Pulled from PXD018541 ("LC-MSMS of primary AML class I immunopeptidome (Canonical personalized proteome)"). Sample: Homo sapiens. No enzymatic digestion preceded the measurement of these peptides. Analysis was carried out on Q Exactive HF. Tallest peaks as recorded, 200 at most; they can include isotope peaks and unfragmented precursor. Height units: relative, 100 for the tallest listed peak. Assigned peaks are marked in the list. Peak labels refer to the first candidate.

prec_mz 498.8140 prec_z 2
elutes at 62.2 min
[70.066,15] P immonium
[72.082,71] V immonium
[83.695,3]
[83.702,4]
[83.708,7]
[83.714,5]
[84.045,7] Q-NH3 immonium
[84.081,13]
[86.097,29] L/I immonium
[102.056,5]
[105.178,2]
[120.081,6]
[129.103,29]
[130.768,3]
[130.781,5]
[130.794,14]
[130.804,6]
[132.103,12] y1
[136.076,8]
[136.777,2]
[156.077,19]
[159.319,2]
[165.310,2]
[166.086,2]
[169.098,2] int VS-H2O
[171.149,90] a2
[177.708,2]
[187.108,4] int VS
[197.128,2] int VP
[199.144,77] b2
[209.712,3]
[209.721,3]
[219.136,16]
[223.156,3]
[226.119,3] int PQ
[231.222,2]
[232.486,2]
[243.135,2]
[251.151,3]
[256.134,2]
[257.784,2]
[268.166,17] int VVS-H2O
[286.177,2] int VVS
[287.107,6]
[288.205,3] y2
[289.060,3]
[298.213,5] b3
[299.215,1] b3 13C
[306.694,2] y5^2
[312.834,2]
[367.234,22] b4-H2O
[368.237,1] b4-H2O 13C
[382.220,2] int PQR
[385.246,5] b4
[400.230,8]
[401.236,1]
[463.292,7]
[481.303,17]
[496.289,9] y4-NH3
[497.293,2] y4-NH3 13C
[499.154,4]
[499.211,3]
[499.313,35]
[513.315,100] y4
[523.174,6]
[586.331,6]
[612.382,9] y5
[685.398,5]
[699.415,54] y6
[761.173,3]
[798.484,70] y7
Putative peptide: VVVSVPQRI
Certainty: 99%
Modified residues: none
Calculated monoisotopic mass: 995.6128 Da
Error: +0.7 ppm
Bond coverage: 6 of 8
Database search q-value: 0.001
Species: Homo sapiens
Neutral mass: 995.613 Da
Order not shown by the fragments: P6-Q7